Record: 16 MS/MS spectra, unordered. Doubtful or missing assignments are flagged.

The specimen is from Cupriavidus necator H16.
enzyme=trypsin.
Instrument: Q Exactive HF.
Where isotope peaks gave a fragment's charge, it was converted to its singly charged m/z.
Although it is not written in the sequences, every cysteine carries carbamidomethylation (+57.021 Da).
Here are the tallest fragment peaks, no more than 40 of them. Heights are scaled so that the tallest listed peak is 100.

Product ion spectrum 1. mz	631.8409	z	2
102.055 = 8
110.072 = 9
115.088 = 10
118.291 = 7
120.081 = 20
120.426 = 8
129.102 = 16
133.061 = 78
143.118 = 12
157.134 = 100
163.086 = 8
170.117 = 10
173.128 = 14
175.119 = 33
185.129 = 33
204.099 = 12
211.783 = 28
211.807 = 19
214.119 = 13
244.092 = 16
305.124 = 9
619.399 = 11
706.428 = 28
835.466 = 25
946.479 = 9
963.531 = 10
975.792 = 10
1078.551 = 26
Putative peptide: ALDQESFALLR
Estimated confidence: 99%
Calculated monoisotopic mass: 1261.6667 Da
Precursor error: +0.5 ppm
Bond coverage: 6 of 10
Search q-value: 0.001
Source protein: Acyl-CoA dehydrogenase (H16_B2555, Q0JY37)
Peak annotations:
y1	175.119
y5	619.399
y6	706.428
y7	835.466
y8	963.531
y9	1078.551
b2	185.129
a2	157.134
DQ internal	244.092
E immonium	102.055
F immonium	120.081

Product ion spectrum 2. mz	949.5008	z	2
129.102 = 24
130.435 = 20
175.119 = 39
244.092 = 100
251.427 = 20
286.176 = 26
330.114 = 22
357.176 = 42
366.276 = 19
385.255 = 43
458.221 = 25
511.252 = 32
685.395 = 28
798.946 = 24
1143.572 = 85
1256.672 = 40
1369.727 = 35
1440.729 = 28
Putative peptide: NEITALLGQSDAGTAAPLR
Estimated confidence: 99%
Calculated monoisotopic mass: 1896.9905 Da
Precursor error: -1.8 ppm
Bond coverage: 8 of 18
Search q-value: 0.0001
Source protein: Acyl-[acyl-carrier-protein]--UDP-N-acetylglucosamine O-acyltransferase (lpxA, Q0KA28)
Peak annotations:
y1	175.119
y3	385.255
y7	685.395
y12	1143.572
y14	1369.727
b2	244.092
b3	357.176
b4	458.221
b5-H2O	511.252
ITA internal	286.176

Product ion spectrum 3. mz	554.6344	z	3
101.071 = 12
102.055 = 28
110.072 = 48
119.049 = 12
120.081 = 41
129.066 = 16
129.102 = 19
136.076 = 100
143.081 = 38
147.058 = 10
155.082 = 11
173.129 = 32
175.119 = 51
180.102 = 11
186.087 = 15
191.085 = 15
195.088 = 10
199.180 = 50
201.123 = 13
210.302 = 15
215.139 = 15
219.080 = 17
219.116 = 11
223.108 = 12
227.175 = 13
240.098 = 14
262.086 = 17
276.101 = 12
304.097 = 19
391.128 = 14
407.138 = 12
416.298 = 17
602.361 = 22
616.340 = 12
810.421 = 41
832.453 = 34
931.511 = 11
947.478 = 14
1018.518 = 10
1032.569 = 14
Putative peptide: LLM[+15.9949]ANATVTEADLKR
Estimated confidence: 99%
Calculated monoisotopic mass: 1660.8818 Da
Precursor error: -0.3 ppm
Bond coverage: 6 of 14
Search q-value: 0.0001
Source protein: Conserved hypothetical membrane protein (H16_B2071, Q0JZH1)
Peak annotations:
y1	175.119
y3	416.298
y5	602.361
y7	832.453
y9	1032.569
b2	227.175
a2	199.180
E immonium	102.055

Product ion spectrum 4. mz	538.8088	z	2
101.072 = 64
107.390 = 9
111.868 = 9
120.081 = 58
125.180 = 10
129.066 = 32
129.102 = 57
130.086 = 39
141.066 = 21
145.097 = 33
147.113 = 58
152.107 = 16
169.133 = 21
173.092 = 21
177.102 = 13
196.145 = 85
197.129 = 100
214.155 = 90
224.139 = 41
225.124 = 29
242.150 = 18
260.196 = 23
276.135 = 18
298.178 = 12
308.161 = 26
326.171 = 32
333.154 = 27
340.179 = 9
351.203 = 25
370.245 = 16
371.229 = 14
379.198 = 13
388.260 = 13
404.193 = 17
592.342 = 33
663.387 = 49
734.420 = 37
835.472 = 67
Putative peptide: QLTAAGFQLK
Estimated confidence: 99%
Calculated monoisotopic mass: 1075.6026 Da
Precursor error: +0.4 ppm
Bond coverage: 7 of 9
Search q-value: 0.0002
Peak annotations:
y1	147.113
y2	260.196
y3	388.260
y5	592.342
y6	663.387
y7	734.420
y8	835.472
b2	242.150
y1-H2O	129.102
y1-NH3	130.086
y3-H2O	370.245
y3-NH3	371.229
b2-H2O	224.139
b2-NH3	225.124
b3-NH3	326.171
a1	101.072
a2	214.155
AG internal	129.066
TA-CO internal	145.097
TA internal	173.092
FQ internal	276.135
GFQ internal	333.154
AGFQ internal	404.193
F immonium	120.081

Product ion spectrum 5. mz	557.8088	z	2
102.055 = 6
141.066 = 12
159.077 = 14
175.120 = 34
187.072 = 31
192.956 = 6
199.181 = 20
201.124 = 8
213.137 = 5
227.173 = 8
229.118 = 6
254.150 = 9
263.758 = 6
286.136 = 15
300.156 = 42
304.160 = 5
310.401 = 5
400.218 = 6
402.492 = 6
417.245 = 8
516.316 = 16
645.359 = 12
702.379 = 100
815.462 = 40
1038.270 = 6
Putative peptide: ADLLGEVLER
Estimated confidence: 99%
Calculated monoisotopic mass: 1113.6030 Da
Precursor error: +0.1 ppm
Bond coverage: 8 of 9
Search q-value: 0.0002
Source protein: Chaperone SurA (surA, Q0KEA9)
Peak annotations:
y1	175.120
y2	304.160
y3	417.245
y4	516.316
y5	645.359
y6	702.379
y7	815.462
b2	187.072
b3	300.156
y3-NH3	400.218
a2	159.077
DL-CO internal	201.124
DL internal	229.118
E immonium	102.055

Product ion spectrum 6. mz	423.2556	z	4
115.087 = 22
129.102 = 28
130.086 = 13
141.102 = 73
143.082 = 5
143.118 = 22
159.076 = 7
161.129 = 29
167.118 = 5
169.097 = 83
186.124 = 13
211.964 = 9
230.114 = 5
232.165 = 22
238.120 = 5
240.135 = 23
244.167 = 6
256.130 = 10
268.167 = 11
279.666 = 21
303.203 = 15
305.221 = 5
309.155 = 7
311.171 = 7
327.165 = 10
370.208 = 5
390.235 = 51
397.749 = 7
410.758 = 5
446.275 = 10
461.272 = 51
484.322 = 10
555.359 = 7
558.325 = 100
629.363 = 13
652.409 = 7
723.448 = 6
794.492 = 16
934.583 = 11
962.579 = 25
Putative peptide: VAQQLGLEPQPLLRK
Estimated confidence: 60%
Peak annotations:
y1-H2O	129.102
y1-NH3	130.086
y8-H2O	962.579
a2	143.118

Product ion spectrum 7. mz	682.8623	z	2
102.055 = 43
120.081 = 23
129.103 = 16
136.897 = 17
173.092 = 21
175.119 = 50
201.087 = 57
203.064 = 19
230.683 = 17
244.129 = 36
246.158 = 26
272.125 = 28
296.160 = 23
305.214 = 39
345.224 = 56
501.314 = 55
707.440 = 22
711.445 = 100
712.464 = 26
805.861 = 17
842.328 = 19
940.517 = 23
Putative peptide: [-17.0265]-QIAENDPLGVVAR
Estimated confidence: 99%
Calculated monoisotopic mass: 1363.7096 Da
Precursor error: +0.3 ppm
Bond coverage: 7 of 12
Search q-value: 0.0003
Source protein: IclR family transcriptional regulator (H16_B0412, Q0K463)
Peak annotations:
y1	175.119
y2	246.158
y3	345.224
y5	501.314
y7	711.445
y9	940.517
b3	296.160
AE-CO internal	173.092
AE internal	201.087
E immonium	102.055

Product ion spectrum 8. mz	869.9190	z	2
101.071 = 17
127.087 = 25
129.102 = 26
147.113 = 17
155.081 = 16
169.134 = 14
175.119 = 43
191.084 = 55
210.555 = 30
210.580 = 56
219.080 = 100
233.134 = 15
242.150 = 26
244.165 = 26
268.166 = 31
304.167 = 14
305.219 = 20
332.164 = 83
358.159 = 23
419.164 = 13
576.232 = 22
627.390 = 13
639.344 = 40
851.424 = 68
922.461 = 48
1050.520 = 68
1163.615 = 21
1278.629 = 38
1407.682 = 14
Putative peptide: M[+15.9949]ALEDIQAPDSYTIR
Estimated confidence: 99%
Calculated monoisotopic mass: 1737.8244 Da
Precursor error: -0.5 ppm
Bond coverage: 9 of 14
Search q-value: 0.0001
Source protein: Carbon monoxide dehydrogenase (coxG1, Q0KEI7)
Peak annotations:
y1	175.119
y5	639.344
y7	851.424
y8	922.461
y9	1050.520
y11	1278.629
y12	1407.682
b2	219.080
b3	332.164
b5	576.232
b2-CH4SO	155.081
b3-CH4SO	268.166
a2	191.084
a3	304.167
IQ internal	242.150
LED internal	358.159
Q immonium	101.071

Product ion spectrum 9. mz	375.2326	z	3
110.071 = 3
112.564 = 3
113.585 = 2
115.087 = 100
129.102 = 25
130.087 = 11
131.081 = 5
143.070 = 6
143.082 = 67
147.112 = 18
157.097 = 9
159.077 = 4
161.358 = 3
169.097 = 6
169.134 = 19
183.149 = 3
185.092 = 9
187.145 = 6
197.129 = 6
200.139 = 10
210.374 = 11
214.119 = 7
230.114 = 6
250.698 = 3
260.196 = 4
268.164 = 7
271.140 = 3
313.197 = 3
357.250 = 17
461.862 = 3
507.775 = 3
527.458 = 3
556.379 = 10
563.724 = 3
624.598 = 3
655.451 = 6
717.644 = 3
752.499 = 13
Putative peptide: AAAASPVAKPLK
Estimated confidence: 99%
Calculated monoisotopic mass: 1122.6761 Da
Precursor error: -0.1 ppm
Bond coverage: 8 of 11
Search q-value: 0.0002
Source protein: DNA-binding protein (PHG287, Q7WX55)
Peak annotations:
y1	147.112
y2	260.196
y3	357.250
y5	556.379
y6	655.451
y7	752.499
b2	143.082
b3	214.119
y1-H2O	129.102
y1-NH3	130.087
a2	115.087
AS-CO internal	131.081
SP-CO internal	157.097
AS internal	159.077
PV-CO internal	169.134
SP internal	185.092
PV internal	197.129
AK internal	200.139
AAS internal	230.114
PVA internal	268.164

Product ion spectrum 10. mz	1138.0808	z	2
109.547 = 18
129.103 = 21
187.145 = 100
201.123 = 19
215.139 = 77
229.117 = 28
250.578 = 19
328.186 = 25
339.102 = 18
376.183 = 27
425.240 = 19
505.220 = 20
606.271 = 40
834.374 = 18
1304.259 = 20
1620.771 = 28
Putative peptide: TLIDLVAESGISELEVTEGDGK
Estimated confidence: 90%
Calculated monoisotopic mass: 2274.1479 Da
Precursor error: -0.4 ppm
Bond coverage: 6 of 21
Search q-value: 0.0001
Source protein: Biotin carboxyl carrier protein of acetyl-CoA carboxylase (accB, Q0K6X5)
Peak annotations:
y4	376.183
y5	505.220
y6	606.271
y8	834.374
y16	1620.771
b2	215.139
y1-H2O	129.103
b4-H2O	425.240
a2	187.145
IS internal	201.123
ID internal	229.117
DLV internal	328.186

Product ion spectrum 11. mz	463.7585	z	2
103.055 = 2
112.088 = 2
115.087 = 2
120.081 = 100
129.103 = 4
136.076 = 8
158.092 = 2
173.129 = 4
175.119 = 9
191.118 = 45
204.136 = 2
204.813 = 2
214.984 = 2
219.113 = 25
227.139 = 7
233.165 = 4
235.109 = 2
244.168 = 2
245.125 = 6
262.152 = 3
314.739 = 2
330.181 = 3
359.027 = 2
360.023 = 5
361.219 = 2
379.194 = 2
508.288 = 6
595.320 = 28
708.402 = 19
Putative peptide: AFLSFVSR
Estimated confidence: 99%
Calculated monoisotopic mass: 925.5022 Da
Precursor error: +0.3 ppm
Bond coverage: 6 of 7
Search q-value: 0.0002
Source protein: TetR/AcrR family transcriptional regulator (H16_A2259, Q0K9G5)
Peak annotations:
y1	175.119
y2	262.152
y3	361.219
y4	508.288
y5	595.320
y6	708.402
b2	219.113
y1-NH3	158.092
y2-NH3	245.125
a2	191.118
SF internal	235.109
R-NH3 immonium	112.088
F immonium	120.081

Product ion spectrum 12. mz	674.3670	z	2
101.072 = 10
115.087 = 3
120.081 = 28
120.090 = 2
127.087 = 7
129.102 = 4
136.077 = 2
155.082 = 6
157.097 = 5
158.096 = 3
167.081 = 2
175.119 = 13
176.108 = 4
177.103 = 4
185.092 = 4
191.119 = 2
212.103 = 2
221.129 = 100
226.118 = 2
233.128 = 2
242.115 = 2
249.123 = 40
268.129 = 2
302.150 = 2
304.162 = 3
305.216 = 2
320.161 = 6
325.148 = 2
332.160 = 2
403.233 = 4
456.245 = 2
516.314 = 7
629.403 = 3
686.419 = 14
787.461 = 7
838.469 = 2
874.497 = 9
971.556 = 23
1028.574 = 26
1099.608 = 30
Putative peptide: TFAGPSTGIIVER
Estimated confidence: 99%
Calculated monoisotopic mass: 1346.7194 Da
Precursor error: +0.0 ppm
Bond coverage: 11 of 12
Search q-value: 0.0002
Peak annotations:
y1	175.119
y2	304.162
y3	403.233
y4	516.314
y5	629.403
y6	686.419
y7	787.461
y8	874.497
y9	971.556
y10	1028.574
y11	1099.608
b2	249.123
b3	320.161
b3-H2O	302.150
a2	221.129
GP-CO internal	127.087
GP internal	155.082
PS-CO internal	157.097
PS-H2O internal	167.081
PS internal	185.092
AGP internal	226.118
GPS internal	242.115
PSTGI internal	456.245
F immonium	120.081

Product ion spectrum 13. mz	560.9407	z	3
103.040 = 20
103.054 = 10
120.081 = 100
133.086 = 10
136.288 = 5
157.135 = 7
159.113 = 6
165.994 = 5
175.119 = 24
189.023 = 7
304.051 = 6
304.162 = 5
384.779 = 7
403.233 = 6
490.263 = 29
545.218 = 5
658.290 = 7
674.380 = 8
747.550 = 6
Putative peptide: ATDQELSDFLASVER
Estimated confidence: 90%
Calculated monoisotopic mass: 1679.8002 Da
Precursor error: +0.0 ppm
Bond coverage: 6 of 14
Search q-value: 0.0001
Source protein: DNA-directed RNA polymerase sigma subunit (RpoE,sigma24) (rpoE2, Q0KCU5)
Peak annotations:
y1	175.119
y2	304.162
y3	403.233
y4	490.263
y6	674.380
b5	545.218
F immonium	120.081

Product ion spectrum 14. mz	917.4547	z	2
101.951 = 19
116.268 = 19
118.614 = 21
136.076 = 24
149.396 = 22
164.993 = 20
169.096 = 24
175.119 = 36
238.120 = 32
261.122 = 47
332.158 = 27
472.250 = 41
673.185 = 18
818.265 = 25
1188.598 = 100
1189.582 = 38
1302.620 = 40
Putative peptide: YPASLNPETLFEPAER
Estimated confidence: 90%
Calculated monoisotopic mass: 1832.8945 Da
Precursor error: +0.2 ppm
Bond coverage: 6 of 15
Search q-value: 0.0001
Peak annotations:
y1	175.119
y4	472.250
y10	1188.598
y11	1302.620
b2	261.122
b3	332.158
PA internal	169.096
Y immonium	136.076

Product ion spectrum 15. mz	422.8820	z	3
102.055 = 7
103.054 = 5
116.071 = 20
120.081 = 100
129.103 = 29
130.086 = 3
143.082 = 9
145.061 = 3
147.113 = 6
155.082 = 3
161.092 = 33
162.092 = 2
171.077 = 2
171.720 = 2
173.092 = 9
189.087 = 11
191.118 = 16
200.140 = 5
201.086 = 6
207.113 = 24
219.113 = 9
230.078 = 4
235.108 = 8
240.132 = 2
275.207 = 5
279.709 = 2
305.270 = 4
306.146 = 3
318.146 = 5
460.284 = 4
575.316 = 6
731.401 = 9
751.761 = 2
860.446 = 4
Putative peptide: TSFAEGVDNAKK
Estimated confidence: 99%
Calculated monoisotopic mass: 1265.6252 Da
Precursor error: -0.8 ppm
Bond coverage: 7 of 11
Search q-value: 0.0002
Source protein: Phasin (phaP1, Q0KBV4)
Peak annotations:
y1	147.113
y2	275.207
y4	460.284
y5	575.316
y7	731.401
y8	860.446
b2	189.087
y1-H2O	129.103
y1-NH3	130.086
b2-H2O	171.077
b3-H2O	318.146
a2	161.092
AE-CO internal	173.092
FA-CO internal	191.118
AK internal	200.140
AE internal	201.086
SF-CO internal	207.113
FA internal	219.113
DN internal	230.078
SF internal	235.108
SFA internal	306.146
E immonium	102.055
F immonium	120.081

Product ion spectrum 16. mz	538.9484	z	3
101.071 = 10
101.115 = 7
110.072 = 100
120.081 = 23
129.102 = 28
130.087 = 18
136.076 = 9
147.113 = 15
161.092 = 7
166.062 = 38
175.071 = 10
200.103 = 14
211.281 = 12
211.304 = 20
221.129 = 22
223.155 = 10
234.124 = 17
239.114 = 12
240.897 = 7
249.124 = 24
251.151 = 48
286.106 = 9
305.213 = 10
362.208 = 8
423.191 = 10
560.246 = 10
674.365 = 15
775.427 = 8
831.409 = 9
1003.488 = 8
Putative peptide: IHTFIATSALHM[+15.9949]EK
Estimated confidence: 90%
Calculated monoisotopic mass: 1613.8236 Da
Precursor error: -0.1 ppm
Bond coverage: 6 of 13
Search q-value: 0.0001
Source protein: 2-isopropylmalate synthase (leuA, Q0KCT8)
Peak annotations:
y1	147.113
y3	423.191
y4	560.246
y7	831.409
y9	1003.488
b2	251.151
y1-H2O	129.102
y1-NH3	130.087
a2	223.155
TF-CO internal	221.129
HT internal	239.114
TF internal	249.124
TFI internal	362.208
H immonium	110.072
F immonium	120.081